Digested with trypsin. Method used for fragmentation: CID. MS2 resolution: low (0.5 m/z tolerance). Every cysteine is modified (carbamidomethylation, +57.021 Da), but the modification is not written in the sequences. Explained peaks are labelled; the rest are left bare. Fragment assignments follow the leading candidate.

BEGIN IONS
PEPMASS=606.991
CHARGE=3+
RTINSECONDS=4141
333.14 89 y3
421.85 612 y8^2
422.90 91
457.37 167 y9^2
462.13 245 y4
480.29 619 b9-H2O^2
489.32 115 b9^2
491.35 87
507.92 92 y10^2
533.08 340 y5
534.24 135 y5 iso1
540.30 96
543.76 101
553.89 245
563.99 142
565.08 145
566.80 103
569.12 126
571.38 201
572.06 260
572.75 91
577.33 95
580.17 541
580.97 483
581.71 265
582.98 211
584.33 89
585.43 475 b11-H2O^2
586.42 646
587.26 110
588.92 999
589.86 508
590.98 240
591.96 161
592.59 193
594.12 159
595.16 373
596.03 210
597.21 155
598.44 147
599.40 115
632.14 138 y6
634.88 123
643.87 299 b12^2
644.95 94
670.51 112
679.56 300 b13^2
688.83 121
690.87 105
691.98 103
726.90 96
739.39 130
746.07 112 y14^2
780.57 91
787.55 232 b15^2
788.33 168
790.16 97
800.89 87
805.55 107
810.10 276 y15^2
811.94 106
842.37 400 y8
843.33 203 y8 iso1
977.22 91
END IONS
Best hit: SIQEFSLTAPLVAESAR
Assignment confidence: 99%
Theoretical neutral mass: 1817.9523 Da; Matched intensity: 35%; Precursor neutral mass: 1817.951 Da